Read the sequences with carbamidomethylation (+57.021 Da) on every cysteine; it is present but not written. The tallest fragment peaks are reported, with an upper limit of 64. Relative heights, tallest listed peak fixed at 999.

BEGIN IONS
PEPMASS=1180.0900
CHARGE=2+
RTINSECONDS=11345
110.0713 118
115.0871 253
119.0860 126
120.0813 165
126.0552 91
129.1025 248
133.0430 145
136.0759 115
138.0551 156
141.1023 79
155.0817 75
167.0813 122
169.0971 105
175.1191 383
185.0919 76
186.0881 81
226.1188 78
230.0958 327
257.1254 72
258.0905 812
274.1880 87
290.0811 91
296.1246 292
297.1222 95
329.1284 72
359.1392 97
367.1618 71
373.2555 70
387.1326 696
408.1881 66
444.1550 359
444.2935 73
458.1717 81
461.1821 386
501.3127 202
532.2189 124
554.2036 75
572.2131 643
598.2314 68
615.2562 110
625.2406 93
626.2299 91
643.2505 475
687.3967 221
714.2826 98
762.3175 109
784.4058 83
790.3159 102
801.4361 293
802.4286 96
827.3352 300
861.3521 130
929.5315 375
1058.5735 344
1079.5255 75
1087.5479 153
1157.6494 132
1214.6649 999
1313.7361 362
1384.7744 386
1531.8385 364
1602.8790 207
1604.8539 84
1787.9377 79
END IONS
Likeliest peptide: (carb)-AAPCEGQAFAVGVEKNWGAVVR
Confidence: firm
Next best: n/a
Modifications: carbamylation on the N-terminus
Bond coverage: 17 of 21
Protein match: Zinc finger C3HC-type protein 1 (ZC3HC1, Q86WB0)
Residues: 2-23
Neutral mass: 2358.165 Da
Order taken from the database: A1-A2, P3-E5, G6-Q7
Assignments: immonium F 120.0813, immonium C(cam) 133.0430, int AP-CO 141.1023, int AP 169.0971, y1 175.1191, b2 186.0881, int PC-CO 230.0958, int GQA 257.1254, int PC 258.0905, y2 274.1880, int CE 290.0811, int APC 329.1284, y3 373.2555, int PCE 387.1326, int PCEG 444.1550, y4 444.2935, int APCE 458.1717, y5 501.3127, b5-H2O 554.2036, b5 572.2131, int PCEGQA 643.2505, y6 687.3967, y7-NH3 784.4058, y7 801.4361, y8 929.5315, y9 1058.5735, y20²⁺ 1087.5479, y10 1157.6494, y11 1214.6649, y12 1313.7361, y13 1384.7744, y14 1531.8385, y15 1602.8790, y17 1787.9377

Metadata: The sample comes from Homo sapiens. Sample conditions: material: peripheral blood mononuclear cells; treatment: inflammatory stimulation plus dexamethasone; extract: nuclear proteins; method: Q Exactive LC-MS/MS. Peptides were produced with trypsin as the protease. These are HCD spectra.